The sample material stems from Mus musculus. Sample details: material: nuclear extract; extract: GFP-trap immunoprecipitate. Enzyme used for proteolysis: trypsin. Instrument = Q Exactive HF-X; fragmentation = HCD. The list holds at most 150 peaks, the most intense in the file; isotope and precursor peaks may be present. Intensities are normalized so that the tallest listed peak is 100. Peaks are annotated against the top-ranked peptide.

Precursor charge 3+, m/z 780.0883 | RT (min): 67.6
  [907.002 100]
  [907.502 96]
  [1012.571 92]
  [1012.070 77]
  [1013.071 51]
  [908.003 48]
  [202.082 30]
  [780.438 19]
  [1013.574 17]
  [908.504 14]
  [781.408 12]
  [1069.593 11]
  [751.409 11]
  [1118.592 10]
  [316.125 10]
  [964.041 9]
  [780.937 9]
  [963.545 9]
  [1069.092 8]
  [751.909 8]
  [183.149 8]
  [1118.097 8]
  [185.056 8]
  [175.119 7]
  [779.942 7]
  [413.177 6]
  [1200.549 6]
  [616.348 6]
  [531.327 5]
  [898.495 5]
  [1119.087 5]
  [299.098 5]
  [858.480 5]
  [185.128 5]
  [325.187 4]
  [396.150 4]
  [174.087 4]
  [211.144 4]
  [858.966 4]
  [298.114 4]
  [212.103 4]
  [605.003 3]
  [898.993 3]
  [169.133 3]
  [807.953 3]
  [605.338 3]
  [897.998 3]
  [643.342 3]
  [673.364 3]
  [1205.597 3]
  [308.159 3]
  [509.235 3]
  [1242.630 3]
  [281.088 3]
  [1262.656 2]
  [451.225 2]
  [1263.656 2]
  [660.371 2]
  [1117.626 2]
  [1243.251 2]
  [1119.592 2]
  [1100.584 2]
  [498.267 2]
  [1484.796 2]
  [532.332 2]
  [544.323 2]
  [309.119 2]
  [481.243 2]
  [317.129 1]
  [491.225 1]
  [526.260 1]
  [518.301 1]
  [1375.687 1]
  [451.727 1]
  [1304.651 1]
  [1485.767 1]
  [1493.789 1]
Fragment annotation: 174.09 a2, 175.12 y1, 183.15 int(PL-CO), 185.06 b2-NH3, 202.08 b2, 211.14 int(PL), 212.10 int(NP), 298.11 b3-H2O, 299.10 b3-NH3, 316.13 b3, 317.13 b3 isotope, 325.19 int(NPL), 396.15 b4-NH3, 413.18 b4, 498.27 a5, 509.24 b5-NH3, 526.26 b5, 531.33 y5, 532.33 y5 isotope, 643.34 y6-NH3, 660.37 y6, 751.41 y14^2, 751.91 y14^2 isotope, 807.95 y15^2, 858.48 y16^2, 898.00 y17-H2O^2, 898.50 y17-NH3^2, 898.99 y17-NH3^2 isotope, 907.00 y17^2, 907.50 y17^2 isotope, 908.00 y17^2 2nd isotope, 908.50 y17^2 3rd isotope, 963.55 y18^2, 964.04 y18^2 isotope, 1012.07 y19^2, 1012.57 y19^2 isotope, 1013.07 y19^2 2nd isotope, 1013.57 y19^2 3rd isotope, 1069.09 y20^2, 1069.59 y20^2 isotope, 1484.80 y14-NH3
Sequence: NSNPLPTLPRPSGTFVEGSIVR (confidence 90%)
Modifications: none
Elemental formula: C103H168N30O32
Monoisotopic mass: 2337.2441 Da
Precursor mass error: -0.4 ppm
Matched intensity: 83%
Bonds covered: 10 of 21
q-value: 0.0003
Protein match: Structural maintenance of chromosomes protein 5 (Smc5, Q8CG46)
Position in protein: 34-55